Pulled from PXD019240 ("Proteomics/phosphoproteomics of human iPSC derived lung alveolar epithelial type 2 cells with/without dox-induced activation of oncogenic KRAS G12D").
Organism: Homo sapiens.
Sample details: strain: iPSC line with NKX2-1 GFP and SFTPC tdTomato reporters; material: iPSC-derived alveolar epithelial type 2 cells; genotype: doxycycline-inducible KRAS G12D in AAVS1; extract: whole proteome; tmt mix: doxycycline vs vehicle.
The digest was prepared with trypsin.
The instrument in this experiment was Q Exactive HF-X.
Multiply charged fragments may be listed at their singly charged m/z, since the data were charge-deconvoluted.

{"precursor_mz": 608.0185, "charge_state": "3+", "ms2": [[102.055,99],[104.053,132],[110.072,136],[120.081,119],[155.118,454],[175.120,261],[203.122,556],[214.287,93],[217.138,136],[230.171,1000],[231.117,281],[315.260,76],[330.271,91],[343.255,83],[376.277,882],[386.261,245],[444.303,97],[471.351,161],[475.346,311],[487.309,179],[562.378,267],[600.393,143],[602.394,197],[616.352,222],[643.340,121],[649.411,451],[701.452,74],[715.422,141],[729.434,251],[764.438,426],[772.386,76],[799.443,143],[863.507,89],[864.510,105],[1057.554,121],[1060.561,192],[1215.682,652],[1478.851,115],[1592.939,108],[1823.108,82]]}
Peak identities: 102.055 [imm(E)] | 104.053 [imm(M)] | 203.122 [a2] | 230.171 [whole tag] | 231.117 [b2] | 376.277 [y1] | 475.346 [y2] | 562.378 [y3] | 600.393 [int. IK(tmt)E] | 602.394 [int. MIK(tmt)] | 616.352 [int. K(tmt)EE] | 649.411 [y4] | 715.422 [int. K(tmt)EEV] | 729.434 [int. IK(tmt)EE] | 764.438 [y5] | 863.507 [y6] | 1478.851 [y9]
Ranked matches:
#1 VMIK(tmt)EEVDSSVK(tmt), probability 0.99
Monoisotopic mass: 1821.0323 Da | Error: +0.7 ppm | Share of listed intensity explained: 59% | From protein: SPATS2-like protein (SPATS2L, Q9NUQ6) | Protein positions: 240-251 | Residues whose order the peaks leave open: V1-M2, K4-E6